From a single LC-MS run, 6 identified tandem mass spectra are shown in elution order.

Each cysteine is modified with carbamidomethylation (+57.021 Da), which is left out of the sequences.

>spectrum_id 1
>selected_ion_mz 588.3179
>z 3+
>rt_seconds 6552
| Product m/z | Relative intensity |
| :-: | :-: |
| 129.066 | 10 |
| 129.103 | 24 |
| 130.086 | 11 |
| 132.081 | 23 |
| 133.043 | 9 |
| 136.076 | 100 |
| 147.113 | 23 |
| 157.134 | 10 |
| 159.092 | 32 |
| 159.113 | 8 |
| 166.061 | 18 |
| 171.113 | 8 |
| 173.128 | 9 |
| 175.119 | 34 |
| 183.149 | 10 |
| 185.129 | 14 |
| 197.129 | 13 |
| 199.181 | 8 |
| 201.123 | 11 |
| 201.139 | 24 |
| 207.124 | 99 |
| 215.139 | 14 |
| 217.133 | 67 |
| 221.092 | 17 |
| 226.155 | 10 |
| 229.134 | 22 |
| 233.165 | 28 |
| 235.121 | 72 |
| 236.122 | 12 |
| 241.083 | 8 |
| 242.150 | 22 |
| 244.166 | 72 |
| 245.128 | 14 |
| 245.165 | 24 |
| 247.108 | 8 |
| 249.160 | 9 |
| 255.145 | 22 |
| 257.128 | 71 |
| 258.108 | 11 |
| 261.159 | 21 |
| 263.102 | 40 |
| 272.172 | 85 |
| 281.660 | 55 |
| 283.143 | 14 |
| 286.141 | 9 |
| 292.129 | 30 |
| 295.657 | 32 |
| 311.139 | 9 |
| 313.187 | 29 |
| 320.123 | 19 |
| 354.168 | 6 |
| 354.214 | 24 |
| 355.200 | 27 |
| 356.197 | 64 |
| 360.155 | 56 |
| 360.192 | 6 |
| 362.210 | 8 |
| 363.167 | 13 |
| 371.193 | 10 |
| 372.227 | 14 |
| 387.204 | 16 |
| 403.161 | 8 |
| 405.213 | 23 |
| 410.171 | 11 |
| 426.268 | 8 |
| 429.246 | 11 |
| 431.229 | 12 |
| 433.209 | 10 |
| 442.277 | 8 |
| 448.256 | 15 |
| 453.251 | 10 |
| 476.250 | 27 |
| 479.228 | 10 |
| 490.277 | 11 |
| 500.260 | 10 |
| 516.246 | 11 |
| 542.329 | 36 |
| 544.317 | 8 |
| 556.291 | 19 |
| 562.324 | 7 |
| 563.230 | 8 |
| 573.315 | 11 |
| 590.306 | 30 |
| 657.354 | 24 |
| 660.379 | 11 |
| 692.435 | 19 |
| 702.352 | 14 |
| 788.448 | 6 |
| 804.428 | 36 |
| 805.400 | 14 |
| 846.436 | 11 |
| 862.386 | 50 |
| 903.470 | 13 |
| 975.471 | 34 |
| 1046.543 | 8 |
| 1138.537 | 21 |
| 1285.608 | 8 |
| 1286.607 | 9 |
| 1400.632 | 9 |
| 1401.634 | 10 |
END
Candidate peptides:
- YGALALQEIFDGIQPK, very strong
Mass error: +1.0 ppm
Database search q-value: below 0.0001
Protein: Exportin-2 (CSE1L, P55060)
Observed mass: 1761.932 Da
Peak identities: 129.10 is y1-H2O, 130.09 is y1-NH3, 136.08 is imm Y, 147.11 is y1, 221.09 is b2, 226.16 is y2-H2O, 242.15 is int(GAL), 244.17 is y2, 286.14 is int(DGI), 292.13 is b3, 313.19 is int(ALQ), 320.12 is int(FDG), 354.21 is y3-H2O, 355.20 is y3-NH3, 371.19 is int(LQE), 372.23 is y3, 387.20 is b4-H2O, 405.21 is b4, 426.27 is int(LALQ), 433.21 is int(IFDG), 448.26 is a5, 476.25 is b5, 542.33 is y5, 657.35 is y6, 804.43 is y7, 846.44 is b8, 1046.54 is y9

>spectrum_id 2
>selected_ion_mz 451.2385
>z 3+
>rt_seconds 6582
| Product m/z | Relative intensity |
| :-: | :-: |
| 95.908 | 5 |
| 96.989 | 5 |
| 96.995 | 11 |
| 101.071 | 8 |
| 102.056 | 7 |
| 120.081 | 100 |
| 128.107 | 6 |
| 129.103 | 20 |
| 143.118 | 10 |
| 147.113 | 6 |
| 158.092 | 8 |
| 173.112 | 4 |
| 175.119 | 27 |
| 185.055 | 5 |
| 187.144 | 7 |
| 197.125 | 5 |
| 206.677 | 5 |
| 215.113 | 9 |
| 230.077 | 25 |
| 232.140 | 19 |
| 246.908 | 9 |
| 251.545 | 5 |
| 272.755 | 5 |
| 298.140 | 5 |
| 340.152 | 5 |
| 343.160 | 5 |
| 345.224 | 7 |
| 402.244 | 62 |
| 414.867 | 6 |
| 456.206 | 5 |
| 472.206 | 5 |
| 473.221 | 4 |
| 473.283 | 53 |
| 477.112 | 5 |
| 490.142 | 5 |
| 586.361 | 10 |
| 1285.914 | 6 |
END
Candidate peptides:
- DNLEFFLAGIGR, very strong
Mass error: +0.3 ppm
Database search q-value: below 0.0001
Protein: Fatty acid synthase (FASN, P49327)
Observed mass: 1350.694 Da
Peak identities: 102.06 is imm E, 120.08 is imm F, 158.09 is y1-NH3, 175.12 is y1, 215.11 is y2-NH3, 230.08 is b2, 232.14 is y2, 343.16 is b3, 345.22 is y3, 402.24 is y4, 472.21 is b4, 473.28 is y5, 586.36 is y6

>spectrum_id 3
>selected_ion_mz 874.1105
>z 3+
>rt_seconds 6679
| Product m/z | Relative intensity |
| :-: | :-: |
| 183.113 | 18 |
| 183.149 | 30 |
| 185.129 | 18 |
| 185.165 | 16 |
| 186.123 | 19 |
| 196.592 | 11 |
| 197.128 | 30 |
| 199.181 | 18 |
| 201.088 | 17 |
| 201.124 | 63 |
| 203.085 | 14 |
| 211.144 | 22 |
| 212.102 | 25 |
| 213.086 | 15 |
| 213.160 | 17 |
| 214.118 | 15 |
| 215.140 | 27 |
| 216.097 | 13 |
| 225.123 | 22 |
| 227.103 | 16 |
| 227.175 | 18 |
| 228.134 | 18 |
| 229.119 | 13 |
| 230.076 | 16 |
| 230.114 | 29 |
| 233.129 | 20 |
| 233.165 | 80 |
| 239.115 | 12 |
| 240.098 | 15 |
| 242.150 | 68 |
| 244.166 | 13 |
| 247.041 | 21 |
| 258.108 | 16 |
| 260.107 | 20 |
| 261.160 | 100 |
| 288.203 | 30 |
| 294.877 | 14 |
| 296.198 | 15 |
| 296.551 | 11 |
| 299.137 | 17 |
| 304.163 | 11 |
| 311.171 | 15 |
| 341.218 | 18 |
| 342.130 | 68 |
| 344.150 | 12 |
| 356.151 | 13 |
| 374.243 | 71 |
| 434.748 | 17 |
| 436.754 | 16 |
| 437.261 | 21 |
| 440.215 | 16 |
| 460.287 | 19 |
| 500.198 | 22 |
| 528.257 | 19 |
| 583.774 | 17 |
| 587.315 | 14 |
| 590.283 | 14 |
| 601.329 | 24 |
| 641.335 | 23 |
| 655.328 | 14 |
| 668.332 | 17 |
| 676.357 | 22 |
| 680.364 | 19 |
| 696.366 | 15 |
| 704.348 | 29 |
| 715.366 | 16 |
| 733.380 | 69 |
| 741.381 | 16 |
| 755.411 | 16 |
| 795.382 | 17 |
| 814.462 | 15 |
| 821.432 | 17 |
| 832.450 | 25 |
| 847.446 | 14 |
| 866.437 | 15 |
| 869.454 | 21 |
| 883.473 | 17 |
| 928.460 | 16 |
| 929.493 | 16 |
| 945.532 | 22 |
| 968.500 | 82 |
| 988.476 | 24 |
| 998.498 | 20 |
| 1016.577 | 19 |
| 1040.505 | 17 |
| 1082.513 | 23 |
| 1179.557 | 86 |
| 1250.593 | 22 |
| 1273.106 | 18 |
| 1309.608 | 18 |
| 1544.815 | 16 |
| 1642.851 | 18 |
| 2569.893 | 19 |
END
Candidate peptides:
- LFLIYYISTQQAPSEADLEQYK, strong
Mass error: -0.4 ppm
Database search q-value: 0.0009
Protein: Sec1 family domain-containing protein 1 (SCFD1, Q8WVM8)
Observed mass: 2619.310 Da
Peak identities: 233.17 is a2, 261.16 is b2, 374.24 is b3, 500.20 is int(PSEAD), 590.28 is y10(2+), 680.36 is y5, 795.38 is y6, 866.44 is y7, 1082.51 is y9, 1179.56 is y10, 1250.59 is y11

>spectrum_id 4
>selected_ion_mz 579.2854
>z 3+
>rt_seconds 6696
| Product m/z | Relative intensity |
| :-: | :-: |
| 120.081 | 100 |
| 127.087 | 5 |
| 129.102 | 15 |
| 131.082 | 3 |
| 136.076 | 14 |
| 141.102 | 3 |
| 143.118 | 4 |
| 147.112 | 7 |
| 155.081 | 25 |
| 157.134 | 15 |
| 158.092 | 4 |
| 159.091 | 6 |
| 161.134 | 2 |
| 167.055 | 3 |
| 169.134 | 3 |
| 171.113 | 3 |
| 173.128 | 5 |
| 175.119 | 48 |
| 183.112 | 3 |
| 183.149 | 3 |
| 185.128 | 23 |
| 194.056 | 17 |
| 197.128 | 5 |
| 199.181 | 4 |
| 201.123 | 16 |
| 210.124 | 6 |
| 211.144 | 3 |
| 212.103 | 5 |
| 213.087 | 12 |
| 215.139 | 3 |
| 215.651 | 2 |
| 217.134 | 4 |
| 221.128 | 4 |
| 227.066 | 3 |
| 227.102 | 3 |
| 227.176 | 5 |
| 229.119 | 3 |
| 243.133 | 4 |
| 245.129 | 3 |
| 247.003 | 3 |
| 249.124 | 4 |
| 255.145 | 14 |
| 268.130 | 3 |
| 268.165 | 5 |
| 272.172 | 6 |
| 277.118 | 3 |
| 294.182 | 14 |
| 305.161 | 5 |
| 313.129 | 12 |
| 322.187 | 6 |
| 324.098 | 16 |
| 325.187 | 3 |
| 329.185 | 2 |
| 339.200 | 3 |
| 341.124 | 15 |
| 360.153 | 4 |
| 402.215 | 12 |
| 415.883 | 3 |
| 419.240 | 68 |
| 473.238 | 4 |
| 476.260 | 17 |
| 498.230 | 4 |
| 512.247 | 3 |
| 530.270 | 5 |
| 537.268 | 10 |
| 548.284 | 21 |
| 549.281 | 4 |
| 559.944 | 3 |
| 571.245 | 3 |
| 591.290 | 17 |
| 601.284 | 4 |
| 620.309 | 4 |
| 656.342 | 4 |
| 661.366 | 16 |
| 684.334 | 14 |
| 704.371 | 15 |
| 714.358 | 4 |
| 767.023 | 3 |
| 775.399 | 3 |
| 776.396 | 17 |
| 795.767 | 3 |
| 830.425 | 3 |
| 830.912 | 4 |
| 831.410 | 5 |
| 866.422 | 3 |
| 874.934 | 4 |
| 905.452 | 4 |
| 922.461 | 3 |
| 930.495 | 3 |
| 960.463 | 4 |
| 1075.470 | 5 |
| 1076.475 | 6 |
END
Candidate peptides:
- IPNPDFFEDLEPFR, very strong
Mass error: +5.2 ppm
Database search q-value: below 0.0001
Protein: Calnexin (CANX, P27824)
Observed mass: 1734.834 Da
Peak identities: 120.08 is imm F, 158.09 is y1-NH3, 175.12 is y1, 183.15 is a2, 201.12 is int(DL-CO), 210.12 is y3(2+), 211.14 is b2, 212.10 is int(PN), 213.09 is int(PD), 215.14 is int(LE-CO), 217.13 is int(PF-CO), 227.10 is int(EP), 229.12 is int(DL), 243.13 is int(LE), 245.13 is int(PF), 249.12 is int(FE-CO), 277.12 is int(FE), 305.16 is y2-NH3, 322.19 is y2, 325.19 is b3, 360.15 is int(PDF), 402.22 is y3-NH3, 419.24 is y3, 530.27 is y4-H2O, 537.27 is b5, 548.28 is y4, 591.29 is y9-H2O(2+), 656.34 is a6, 661.37 is y5, 684.33 is b6, 776.40 is y6, 831.41 is b7, 1075.47 is b9, 1076.48 is b9 13C

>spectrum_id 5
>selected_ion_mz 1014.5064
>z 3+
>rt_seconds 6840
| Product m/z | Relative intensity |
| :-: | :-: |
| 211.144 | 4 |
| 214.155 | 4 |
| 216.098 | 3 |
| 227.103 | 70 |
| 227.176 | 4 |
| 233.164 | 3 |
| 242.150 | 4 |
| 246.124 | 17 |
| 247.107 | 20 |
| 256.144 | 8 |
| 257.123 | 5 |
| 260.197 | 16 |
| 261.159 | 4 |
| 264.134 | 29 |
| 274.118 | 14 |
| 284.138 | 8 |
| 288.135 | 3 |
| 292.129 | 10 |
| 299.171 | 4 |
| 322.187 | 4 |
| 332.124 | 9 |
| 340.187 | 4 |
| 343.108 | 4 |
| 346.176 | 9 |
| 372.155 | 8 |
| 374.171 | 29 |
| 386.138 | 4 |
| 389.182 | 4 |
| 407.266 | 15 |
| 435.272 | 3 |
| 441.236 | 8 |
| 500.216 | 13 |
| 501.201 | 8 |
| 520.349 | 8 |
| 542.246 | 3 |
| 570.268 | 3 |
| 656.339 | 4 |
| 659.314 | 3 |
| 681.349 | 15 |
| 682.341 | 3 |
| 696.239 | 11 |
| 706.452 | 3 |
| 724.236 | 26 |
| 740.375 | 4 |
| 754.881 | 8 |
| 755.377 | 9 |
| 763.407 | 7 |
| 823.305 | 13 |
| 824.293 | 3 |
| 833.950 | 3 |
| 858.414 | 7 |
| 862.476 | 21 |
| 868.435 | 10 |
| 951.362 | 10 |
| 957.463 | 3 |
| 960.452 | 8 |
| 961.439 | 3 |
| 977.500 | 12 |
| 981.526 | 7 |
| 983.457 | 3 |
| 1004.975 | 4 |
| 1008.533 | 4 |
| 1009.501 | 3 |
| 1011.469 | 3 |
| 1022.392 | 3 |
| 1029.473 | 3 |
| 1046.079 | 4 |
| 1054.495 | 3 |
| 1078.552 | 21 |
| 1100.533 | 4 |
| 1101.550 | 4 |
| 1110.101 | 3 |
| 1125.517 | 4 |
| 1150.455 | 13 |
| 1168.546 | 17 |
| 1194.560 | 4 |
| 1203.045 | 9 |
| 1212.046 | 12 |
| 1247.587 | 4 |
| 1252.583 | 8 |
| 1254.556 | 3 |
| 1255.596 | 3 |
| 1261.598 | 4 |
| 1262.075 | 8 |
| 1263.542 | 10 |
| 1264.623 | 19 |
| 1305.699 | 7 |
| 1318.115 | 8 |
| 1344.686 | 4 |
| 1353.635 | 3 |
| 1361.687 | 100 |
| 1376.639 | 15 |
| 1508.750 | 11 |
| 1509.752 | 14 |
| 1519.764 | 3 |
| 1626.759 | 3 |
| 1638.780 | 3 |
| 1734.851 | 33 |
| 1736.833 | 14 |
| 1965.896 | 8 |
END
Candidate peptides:
- [Gln->pyro-Glu]-QACEDHVQAQILPFREDSLDSVLFLK, very strong
Mass error: +0.3 ppm
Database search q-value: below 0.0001
Protein: Cullin-4A (CUL4A, Q13619)
Observed mass: 3040.497 Da
Peak identities: 260.20 is y2, 299.17 is int(VQA), 343.11 is b3, 407.27 is y3, 520.35 is y4, 696.24 is a6, 706.45 is y6, 724.24 is b6, 823.31 is b7, 951.36 is b8, 977.50 is y25(3+), 1022.39 is b9, 1046.08 is y18(2+), 1054.50 is b18(2+), 1110.10 is y19(2+), 1150.46 is b10, 1168.55 is b20(2+), 1203.05 is b21-H2O(2+), 1212.05 is b21(2+), 1252.58 is b22-H2O(2+), 1261.60 is b22(2+), 1263.54 is b11, 1318.12 is b23(2+), 1376.64 is b12

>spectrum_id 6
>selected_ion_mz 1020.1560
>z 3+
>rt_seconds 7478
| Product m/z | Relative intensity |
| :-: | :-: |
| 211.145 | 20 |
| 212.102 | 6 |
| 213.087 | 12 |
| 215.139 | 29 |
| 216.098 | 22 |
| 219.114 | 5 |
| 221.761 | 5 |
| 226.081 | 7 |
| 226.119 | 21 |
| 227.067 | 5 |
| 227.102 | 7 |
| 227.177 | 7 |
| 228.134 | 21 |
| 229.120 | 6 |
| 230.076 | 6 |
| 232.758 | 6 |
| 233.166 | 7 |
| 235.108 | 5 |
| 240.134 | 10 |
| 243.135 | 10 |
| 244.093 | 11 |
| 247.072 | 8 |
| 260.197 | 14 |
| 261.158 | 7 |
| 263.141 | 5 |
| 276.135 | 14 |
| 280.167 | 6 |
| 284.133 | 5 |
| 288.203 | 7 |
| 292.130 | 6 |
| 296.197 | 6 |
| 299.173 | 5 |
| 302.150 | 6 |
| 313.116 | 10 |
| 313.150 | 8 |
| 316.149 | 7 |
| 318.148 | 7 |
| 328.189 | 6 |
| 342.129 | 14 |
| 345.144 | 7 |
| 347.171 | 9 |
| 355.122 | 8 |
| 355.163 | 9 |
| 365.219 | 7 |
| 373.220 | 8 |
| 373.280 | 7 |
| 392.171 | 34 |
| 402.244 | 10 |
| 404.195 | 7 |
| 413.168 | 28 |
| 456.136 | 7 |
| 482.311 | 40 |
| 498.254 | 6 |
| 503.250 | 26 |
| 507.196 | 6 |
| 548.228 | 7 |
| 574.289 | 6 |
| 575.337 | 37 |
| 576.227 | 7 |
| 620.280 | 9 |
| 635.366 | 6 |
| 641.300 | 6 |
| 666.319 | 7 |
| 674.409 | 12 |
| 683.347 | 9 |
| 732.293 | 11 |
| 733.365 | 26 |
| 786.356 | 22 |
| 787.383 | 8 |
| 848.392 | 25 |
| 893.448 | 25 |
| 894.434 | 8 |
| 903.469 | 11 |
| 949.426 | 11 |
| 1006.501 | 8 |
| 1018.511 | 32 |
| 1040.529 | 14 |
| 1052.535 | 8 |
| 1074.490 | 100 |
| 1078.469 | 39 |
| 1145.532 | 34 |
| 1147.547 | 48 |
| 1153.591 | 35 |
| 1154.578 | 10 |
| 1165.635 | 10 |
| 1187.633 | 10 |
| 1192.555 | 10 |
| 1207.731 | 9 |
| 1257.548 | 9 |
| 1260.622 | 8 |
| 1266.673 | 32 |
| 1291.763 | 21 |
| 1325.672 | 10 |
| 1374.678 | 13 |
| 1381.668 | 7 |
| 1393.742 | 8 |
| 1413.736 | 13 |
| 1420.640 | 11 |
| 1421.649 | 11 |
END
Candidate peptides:
- LEPTLENLENLDVSAFQAPEDLLDGCR, strong
Mass error: -4.6 ppm
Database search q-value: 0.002
Protein: DNA topoisomerase 2-binding protein 1 (TOPBP1, Q92547)
Observed mass: 3057.446 Da
Peak identities: 215.14 is a2, 243.14 is b2, 342.13 is int(PED), 347.17 is int(AFQ), 392.17 is y3, 413.17 is int(APED), 507.20 is y4, 620.28 is y5, 733.37 is y6, 848.39 is y7, 893.45 is b8-NH3, 1074.49 is y9, 1145.53 is y10, 1153.59 is b10, 1266.67 is b11, 1381.67 is b12, 1420.64 is y12, 1421.65 is y12 13C

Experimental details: The specimen is from Homo sapiens. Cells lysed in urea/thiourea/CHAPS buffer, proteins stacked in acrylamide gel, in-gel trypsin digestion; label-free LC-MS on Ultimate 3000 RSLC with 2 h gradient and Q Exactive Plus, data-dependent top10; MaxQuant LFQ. Conditions of this sample: strain: UM-UC-3; material: cultured cells; genotype: HDAC5 overexpression (lentiviral); health: urothelial carcinoma; medium: DMEM GlutaMAX with 10% fetal calf serum. Cleavage enzyme: trypsin. Ion dissociation was performed by HCD.